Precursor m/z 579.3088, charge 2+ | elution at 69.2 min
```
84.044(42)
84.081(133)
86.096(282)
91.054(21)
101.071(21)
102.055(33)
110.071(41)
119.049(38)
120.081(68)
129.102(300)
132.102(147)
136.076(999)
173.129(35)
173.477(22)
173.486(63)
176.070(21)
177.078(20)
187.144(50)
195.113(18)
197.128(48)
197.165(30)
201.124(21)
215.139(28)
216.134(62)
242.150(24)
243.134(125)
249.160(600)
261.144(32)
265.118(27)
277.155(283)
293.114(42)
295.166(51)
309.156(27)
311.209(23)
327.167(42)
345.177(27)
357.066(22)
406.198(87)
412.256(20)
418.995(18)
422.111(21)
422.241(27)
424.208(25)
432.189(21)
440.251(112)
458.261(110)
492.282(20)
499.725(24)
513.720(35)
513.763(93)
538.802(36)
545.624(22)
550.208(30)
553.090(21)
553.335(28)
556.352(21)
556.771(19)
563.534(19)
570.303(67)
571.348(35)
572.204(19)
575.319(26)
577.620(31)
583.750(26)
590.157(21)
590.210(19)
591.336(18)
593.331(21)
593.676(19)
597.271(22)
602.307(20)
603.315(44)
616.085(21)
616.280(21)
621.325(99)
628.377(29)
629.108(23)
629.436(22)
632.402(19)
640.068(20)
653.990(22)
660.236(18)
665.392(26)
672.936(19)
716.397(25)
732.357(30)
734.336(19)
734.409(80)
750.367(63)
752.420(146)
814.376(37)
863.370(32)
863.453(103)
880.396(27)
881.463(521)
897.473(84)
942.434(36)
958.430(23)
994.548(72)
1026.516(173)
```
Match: YLESKLYEL
Estimated probability: 0.99
Calculated mass: 1156.6016 Da | Precursor mass error: +1.3 ppm | Intensity explained: 68% | Protein's organism: Homo sapiens | Neutral mass: 1156.603 Da | Residues the ladder does not order: none
Annotated peaks: 84.044 -> Imm-E-18; 84.081 -> Imm-K-17; 86.096 -> Imm-L/I; 102.055 -> Imm-E; 132.102 -> y1; 136.076 -> Imm-Y; 216.134 -> internal SK; 243.134 -> y2-18; 249.160 -> a2; 261.144 -> y2; 265.118 -> internal YE-28; 277.155 -> b2; 293.114 -> internal YE; 327.167 -> internal ESK-18; 345.177 -> internal ESK; 406.198 -> b3; 424.208 -> y3; 458.261 -> internal LESK; 492.282 -> internal SKLY; 513.763 -> b8^2; 570.303 -> precursor-18^2; 593.331 -> a5; 603.315 -> b5-18; 621.325 -> b5; 665.392 -> y5; 716.397 -> b6-18; 734.409 -> b6; 752.420 -> y6; 863.453 -> y7-18; 881.463 -> y7; 897.473 -> b7; 994.548 -> y8; 1026.516 -> b8

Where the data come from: The sample was prepared from Homo sapiens. Sample conditions: run type: fraction series; strain: SK-N-MC expressing HLA-A*02:01; material: cells; health: Ewing sarcoma; treatment: interferon gamma; dose: 100 IU/mL; time: 24 h; extract: HLA class I peptides (bb7.2 immunoprecipitation); fraction: 4. The peptides were analyzed without enzymatic digestion. The peptide ions were fragmented by HCD; the mass spectrometer was Orbitrap Fusion.